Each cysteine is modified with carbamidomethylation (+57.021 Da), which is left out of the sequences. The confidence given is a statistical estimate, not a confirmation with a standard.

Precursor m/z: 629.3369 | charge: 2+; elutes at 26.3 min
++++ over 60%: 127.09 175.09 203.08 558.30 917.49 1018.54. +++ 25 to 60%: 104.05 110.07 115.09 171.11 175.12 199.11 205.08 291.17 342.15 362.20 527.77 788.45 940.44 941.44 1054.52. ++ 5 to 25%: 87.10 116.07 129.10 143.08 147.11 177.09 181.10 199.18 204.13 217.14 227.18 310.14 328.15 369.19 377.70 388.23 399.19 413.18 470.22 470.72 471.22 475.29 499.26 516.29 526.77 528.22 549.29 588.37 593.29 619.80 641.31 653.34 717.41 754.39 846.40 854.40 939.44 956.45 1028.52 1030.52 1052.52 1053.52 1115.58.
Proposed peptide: AAPTEAEIIASGK [secure, 99%]
Modifications: none
Elemental formula: C54H92N14O20
Monoisotopic mass: 1256.6612 Da
Error: -1.6 ppm
Matched intensity: 34%
Cleavages seen: 11 of 12
From protein: Cell division protein DipM (dipM, A0A0H3C9Q9)
Position in protein: 467-479
Organism: Caulobacter vibrioides
Order not fixed by the main ion series: none
Assigned peaks:
m/z 115.09: a2
m/z 129.10: y1-H2O
m/z 143.08: b2
m/z 147.11: y1
m/z 204.13: y2
m/z 291.17: y3
m/z 310.14: internal-PTE-H2O
m/z 328.15: internal-PTE
m/z 362.20: y4
m/z 399.19: internal-APTE
m/z 470.22: b5
m/z 475.29: y5
m/z 549.29: y11-H2O²⁺
m/z 558.30: y11²⁺
m/z 588.37: y6
m/z 641.31: internal-PTEAEI
m/z 717.41: y7
m/z 788.45: y8
m/z 917.49: y9
m/z 1018.54: y10

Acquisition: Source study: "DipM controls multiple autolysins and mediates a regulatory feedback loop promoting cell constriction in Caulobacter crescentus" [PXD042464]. The sample analysed here came from Caulobacter vibrioides. Formaldehyde-crosslinked cells grown in M2G with xylose were lysed (French press, Triton X-100), anti-FLAG magnetic bead pull-down, on-bead trypsin digestion, C18 cleanup, LC-MS/MS on Q Exactive Plus. Conditions of this sample: strain: NA1000 derivative; material: cells; extract: anti-FLAG co-immunoprecipitation after formaldehyde crosslinking. Protease used: trypsin. Instrument used: Q Exactive Plus. Fragmentation used: HCD.